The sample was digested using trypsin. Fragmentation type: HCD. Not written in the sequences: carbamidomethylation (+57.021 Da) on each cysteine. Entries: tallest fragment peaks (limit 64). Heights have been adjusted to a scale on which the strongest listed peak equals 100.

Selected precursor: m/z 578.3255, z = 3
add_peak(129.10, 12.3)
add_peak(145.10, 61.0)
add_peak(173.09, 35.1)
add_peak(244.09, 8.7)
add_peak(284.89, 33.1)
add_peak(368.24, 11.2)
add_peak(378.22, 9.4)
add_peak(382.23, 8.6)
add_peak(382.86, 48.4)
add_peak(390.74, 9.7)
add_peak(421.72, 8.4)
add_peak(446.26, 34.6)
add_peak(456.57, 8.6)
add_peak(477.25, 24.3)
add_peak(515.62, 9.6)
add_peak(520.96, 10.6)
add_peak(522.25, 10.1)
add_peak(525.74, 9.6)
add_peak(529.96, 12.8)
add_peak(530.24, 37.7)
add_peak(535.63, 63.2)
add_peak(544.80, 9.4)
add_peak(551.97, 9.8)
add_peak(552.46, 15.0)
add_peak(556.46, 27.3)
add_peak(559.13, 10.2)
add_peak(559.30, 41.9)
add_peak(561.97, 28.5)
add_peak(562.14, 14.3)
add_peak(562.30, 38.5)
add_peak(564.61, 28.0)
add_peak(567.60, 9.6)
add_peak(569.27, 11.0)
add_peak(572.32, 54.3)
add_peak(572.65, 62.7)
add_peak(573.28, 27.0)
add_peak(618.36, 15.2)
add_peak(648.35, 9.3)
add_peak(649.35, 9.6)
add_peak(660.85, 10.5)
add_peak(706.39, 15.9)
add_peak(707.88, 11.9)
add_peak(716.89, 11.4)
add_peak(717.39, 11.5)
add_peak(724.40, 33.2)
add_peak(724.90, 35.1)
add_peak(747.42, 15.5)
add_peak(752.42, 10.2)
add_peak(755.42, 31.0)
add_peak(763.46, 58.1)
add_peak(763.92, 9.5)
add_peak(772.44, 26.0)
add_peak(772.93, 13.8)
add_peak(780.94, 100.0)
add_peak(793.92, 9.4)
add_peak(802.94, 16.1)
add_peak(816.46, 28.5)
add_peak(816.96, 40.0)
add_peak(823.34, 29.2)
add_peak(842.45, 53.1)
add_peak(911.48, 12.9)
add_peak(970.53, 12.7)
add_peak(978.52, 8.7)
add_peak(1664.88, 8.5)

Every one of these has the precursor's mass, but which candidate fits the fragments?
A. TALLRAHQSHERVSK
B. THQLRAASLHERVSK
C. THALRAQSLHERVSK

A
Per candidate, the matched b and y ions number 12 for A, 5 for B and 5 for C.

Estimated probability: 99%
Fragment assignments: y1-H2O = 129.10, a2 = 145.10, b2 = 173.09, y6²⁺ = 378.22, b7²⁺ = 382.23, y7²⁺ = 421.72, b8²⁺ = 446.26, y8-NH3²⁺ = 477.25, precursor-H2O³⁺ = 572.32, precursor-NH3³⁺ = 572.65, y5 = 618.36, y12²⁺ = 724.40, y12²⁺ iso1 = 724.90, y6 = 755.42, b7 = 763.46, y13-NH3²⁺ = 772.44, y13²⁺ = 780.94, y14²⁺ = 816.46, y14²⁺ iso1 = 816.96, y7 = 842.45